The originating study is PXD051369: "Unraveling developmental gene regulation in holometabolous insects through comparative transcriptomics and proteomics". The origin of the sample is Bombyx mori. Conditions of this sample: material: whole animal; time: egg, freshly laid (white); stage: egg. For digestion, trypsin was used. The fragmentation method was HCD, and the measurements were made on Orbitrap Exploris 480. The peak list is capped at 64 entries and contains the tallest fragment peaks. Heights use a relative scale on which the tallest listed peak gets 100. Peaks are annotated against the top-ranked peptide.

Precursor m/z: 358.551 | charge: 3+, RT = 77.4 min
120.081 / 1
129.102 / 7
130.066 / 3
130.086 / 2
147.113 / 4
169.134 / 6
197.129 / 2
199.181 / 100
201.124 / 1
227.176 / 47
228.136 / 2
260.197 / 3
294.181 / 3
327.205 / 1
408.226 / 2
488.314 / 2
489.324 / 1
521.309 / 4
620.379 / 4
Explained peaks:
129.102 → y1-H2O
130.086 → y1-NH3
147.113 → y1
260.197 → y2
408.226 → y7-NH3++
488.314 → y4
Assignment: LKAWSDILK
Confidence: 0.90
Modified residues: none
Formula: C51H84N12O13
Calculated mass: 1072.6281 Da
Bond coverage: 3 of 8
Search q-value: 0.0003
Residues the ladder does not order: L1-S5, D6-I7